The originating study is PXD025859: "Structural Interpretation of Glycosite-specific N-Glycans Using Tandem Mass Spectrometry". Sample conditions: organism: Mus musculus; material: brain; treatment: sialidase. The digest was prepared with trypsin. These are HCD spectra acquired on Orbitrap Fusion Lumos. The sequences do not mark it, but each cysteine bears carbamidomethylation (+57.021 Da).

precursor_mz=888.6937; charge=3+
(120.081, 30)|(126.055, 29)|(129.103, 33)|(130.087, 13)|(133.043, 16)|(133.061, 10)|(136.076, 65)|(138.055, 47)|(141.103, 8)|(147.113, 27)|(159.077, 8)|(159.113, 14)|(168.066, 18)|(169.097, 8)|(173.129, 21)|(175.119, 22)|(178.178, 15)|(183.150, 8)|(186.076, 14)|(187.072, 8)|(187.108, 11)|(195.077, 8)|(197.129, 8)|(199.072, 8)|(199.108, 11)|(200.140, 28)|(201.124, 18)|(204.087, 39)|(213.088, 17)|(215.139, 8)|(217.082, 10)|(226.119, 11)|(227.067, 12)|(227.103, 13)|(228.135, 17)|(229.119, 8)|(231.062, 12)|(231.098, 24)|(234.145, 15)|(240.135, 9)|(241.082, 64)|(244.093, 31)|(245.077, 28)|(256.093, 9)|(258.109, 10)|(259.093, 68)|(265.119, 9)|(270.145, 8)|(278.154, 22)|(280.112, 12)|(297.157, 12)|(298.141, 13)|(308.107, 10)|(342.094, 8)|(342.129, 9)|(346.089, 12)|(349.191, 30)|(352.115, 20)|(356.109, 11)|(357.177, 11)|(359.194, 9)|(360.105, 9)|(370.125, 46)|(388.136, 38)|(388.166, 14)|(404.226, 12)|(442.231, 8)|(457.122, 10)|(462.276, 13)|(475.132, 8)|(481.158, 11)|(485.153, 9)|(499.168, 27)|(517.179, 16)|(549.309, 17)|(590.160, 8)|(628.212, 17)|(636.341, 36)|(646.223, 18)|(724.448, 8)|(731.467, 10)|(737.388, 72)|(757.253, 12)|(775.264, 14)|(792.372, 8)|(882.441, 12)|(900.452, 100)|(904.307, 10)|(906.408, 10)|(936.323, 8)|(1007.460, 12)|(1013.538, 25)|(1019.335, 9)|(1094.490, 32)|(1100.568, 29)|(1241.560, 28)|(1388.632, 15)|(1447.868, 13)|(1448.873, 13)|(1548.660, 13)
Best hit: EEEEEEEDEDDDASLYTSSLAMK
Chance of being right: 0.99
Modifications: none; Chemical formula: C107H162N24O53S; Theoretical neutral mass: 2663.0440 Da; Error: +5.7 ppm; Bonds covered: 17 of 22; Protein: Phosphatase and actin regulator 1 (Phactr1, Q2M3X8); Order not shown by the fragments: E9-A13
Explained peaks: 129.10 = y1-H2O; 130.09 = y1-NH3; 136.08 = Y immonium; 147.11 = y1; 159.08 = AS internal; 173.13 = SL-CO internal; 187.07 = DA internal; 201.12 = SL internal; 217.08 = ED-CO internal; 227.07 = ED-H2O internal; 231.06 = DD internal; 231.10 = a2; 241.08 = b2-H2O; 245.08 = ED internal; 259.09 = b2; 265.12 = YT internal; 278.15 = y2; 342.09 = DED-H2O internal; 346.09 = DDD internal; 349.19 = y3; 359.19 = SSLA internal; 360.11 = DED internal; 370.13 = b3-H2O; 388.14 = b3; 462.28 = y4; 475.13 = DEDD internal; 499.17 = b4-H2O; 517.18 = b4; 549.31 = y5; 628.21 = b5-H2O; 636.34 = y6; 646.22 = b5; 737.39 = y7; 757.25 = b6-H2O; 775.26 = b6; 882.44 = y8-H2O; 900.45 = y8; 904.31 = b7; 1013.54 = y9; 1019.34 = b8; 1100.57 = y10
Likely co-fragmented peptide: NICFFSTNCVEGTAR (2+), giving 175.12 = y1; 228.14 = b2; 388.17 = b3; 404.23 = y4; 792.37 = y7; 906.41 = y8; 1007.46 = y9; 1094.49 = y10; 1241.56 = y11; 1388.63 = y12; 1548.66 = y13